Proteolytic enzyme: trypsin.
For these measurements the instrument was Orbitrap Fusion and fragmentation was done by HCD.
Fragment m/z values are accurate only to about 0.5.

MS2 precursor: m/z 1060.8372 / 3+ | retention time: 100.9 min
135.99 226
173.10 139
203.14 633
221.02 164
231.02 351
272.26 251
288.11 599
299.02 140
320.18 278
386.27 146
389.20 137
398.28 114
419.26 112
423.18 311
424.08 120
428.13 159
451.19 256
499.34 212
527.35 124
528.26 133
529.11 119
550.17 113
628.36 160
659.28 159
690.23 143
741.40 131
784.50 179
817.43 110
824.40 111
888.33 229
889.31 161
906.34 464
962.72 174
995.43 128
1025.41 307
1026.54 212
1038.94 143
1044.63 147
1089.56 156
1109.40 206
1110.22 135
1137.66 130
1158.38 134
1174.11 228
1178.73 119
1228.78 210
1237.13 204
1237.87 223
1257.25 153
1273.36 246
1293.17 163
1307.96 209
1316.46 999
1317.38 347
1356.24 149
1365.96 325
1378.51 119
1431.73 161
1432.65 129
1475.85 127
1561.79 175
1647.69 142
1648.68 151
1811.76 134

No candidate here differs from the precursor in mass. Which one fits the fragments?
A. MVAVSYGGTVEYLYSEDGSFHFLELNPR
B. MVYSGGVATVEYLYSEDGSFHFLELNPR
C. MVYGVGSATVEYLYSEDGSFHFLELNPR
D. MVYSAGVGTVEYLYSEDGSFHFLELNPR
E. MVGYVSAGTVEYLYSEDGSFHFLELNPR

Choose E, MVGYVSAGTVEYLYSEDGSFHFLELNPR. b and y ions with a match: 19 for A, 19 for B, 21 for C, 19 for D and 23 for E.

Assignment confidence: confident, 99%
Fragment annotation: 1316.46 = y11 or y23++, 203.14 = a2, 288.11 = b3, 906.34 = y15++, 231.02 = b2, 1365.96 = y24++, 423.18 = a4, 1025.41 = y8, 451.19 = b4, 272.26 = y2, 888.33 = y7, 135.99 = imm Y, 499.34 = y4, 1026.54 = y8 isotope, 1237.13 = y21++, 962.72 = y16++, 889.31 = y7 isotope, 1431.73 = y12, 628.36 = y5, 1648.68 = y14 isotope, 386.27 = y3, 690.23 = b7-H2O, 1647.69 = y14, 1158.38 = y19++, 741.40 = y6, 1432.65 = y12 isotope, 1475.85 = y26++, 550.17 = b5, 824.40 = y14++